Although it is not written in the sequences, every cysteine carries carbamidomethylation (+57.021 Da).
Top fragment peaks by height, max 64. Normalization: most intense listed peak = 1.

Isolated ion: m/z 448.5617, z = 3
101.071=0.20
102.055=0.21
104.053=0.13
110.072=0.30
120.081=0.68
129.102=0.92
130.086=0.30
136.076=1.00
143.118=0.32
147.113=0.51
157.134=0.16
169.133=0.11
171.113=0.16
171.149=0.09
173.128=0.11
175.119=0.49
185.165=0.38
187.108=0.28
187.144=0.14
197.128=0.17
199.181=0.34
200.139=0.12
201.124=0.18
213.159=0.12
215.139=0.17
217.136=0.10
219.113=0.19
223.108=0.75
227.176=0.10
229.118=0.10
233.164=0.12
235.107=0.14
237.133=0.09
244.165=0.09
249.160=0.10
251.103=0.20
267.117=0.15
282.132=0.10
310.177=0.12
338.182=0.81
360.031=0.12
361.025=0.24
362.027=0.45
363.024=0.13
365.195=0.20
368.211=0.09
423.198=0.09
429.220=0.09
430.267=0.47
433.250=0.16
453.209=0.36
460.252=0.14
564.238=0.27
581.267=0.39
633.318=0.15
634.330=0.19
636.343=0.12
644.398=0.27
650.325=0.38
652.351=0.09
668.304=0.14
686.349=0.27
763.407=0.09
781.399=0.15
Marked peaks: 136.076 -> Y immonium, 338.182 -> y2, 175.119 -> y1, 581.267 -> y4, 650.325 -> b6, 453.209 -> y3, 110.072 -> H immonium, 564.238 -> y4-NH3, 102.055 -> E immonium, 365.195 -> b3, 101.071 -> Q immonium, 200.139 -> a2, 282.132 -> y4-H2O^2, 763.407 -> b7, 423.198 -> int. HVEG
Candidates, best first: {"NIHVEGLQDYR": 0.99}
Mods: none; Formula: C58H90N18O19; Theoretical neutral mass: 1342.6630 Da; Matched intensity: 32%; Cleavages seen: 6 of 10; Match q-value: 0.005; Measured neutral mass: 1342.663 Da

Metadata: Cleaved with trypsin.